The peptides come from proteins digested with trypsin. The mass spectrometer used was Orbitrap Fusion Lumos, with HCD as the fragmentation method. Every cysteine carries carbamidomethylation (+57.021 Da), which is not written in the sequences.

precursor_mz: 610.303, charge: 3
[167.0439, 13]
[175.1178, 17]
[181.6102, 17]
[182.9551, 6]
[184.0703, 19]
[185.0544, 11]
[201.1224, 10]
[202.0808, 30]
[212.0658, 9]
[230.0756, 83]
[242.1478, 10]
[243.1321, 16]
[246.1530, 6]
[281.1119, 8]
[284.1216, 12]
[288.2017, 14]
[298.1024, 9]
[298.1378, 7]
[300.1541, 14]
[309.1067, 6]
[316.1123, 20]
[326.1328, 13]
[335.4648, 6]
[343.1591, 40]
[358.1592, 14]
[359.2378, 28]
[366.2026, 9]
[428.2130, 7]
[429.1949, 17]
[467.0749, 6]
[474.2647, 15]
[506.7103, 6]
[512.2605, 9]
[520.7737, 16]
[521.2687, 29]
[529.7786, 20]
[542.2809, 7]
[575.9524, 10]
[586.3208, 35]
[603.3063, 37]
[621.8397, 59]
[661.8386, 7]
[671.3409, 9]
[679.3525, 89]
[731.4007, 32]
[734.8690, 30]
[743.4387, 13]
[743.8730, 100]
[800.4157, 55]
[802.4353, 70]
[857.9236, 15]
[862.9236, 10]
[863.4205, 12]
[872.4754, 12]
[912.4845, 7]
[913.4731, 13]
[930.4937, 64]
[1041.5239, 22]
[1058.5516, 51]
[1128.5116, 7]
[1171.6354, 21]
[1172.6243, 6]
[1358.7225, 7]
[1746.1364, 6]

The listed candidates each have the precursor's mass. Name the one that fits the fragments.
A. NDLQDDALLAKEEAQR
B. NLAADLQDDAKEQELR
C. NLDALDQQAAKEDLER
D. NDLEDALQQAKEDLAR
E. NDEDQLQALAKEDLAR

D
Match counts for b and y ions: 6 for A, 4 for B, 4 for C, 20 for D and 11 for E.

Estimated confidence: firm, 99%
Fragment assignments:
- y1+, 175.1178
- y2+, 246.1530
- y3+, 359.2378
- y4+, 474.2647
- y5+, 603.3063
- y6+, 731.4007
- y6++, 366.2026
- y7+, 802.4353
- y8+, 930.4937
- y9+, 1058.5516
- y9++, 529.7786
- y10+, 1171.6354
- y10++, 586.3208
- y11++, 621.8397
- y12++, 679.3525
- y13++, 743.8730
- y14++, 800.4157
- y15++, 857.9236
- b2+, 230.0756
- b3+, 343.1591
- y8-H2O+, 912.4845
- y8-NH3+, 913.4731
- y9-NH3+, 1041.5239
- y9-H2O++, 520.7737
- y9-NH3++, 521.2687
- y13-H2O++, 734.8690
- b2-H2O+, 212.0658
- b3-NH3+, 326.1328
- a2+, 202.0808
- internal LQ, 242.1478
- internal LE, 243.1321
- internal EDA-H2O, 298.1024
- internal DAL, 300.1541
- internal EDA, 316.1123
- internal DLE, 358.1592
- internal DALQ, 428.2130
- internal LEDA, 429.1949